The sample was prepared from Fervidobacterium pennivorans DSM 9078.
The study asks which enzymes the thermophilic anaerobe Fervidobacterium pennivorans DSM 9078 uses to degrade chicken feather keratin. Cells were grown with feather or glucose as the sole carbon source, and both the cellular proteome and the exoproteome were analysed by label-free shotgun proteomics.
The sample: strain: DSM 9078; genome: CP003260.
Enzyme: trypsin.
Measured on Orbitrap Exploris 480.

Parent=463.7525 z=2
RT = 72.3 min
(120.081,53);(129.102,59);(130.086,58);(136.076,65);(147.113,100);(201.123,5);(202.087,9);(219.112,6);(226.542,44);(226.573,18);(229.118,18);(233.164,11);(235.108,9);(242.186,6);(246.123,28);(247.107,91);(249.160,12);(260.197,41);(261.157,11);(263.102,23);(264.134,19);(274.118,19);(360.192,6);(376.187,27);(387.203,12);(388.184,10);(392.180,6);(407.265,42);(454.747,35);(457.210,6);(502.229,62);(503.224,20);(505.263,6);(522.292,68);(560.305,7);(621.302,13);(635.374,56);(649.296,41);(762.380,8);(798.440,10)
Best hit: QYLDFLK, probability 99%
PTMs: none; Elemental formula: C45H67N9O12; Calculated monoisotopic mass: 925.4909 Da; Matched intensity: 75%; Bonds covered: 6 of 6; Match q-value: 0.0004; Protein: PDZ domain-containing protein (Ferpe_0387, H9UAI4); Protein's organism: Fervidobacterium pennivorans; Observed mass: 925.490 Da; Order not shown by the fragments: none
Labelled peaks: 147.113 = y1; 522.292 = y4; 136.076 = immonium Y; 502.229 = b4-H2O; 129.102 = y1-H2O; 130.086 = y1-NH3; 635.374 = y5; 120.081 = immonium F; 407.265 = y3; 260.197 = y2; 649.296 = b5-H2O; 454.747 = parent-H2O(2+); 376.187 = internal-LDF; 263.102 = internal-DF; 264.134 = a2; 274.118 = b2-H2O; 229.118 = internal-LD; 387.203 = b3-H2O; 388.184 = b3-NH3; 798.440 = y6; 235.108 = internal-DF-CO; 762.380 = b6-H2O; 242.186 = y2-H2O; 505.263 = y4-NH3; 392.180 = internal-YLD; 201.123 = internal-LD-CO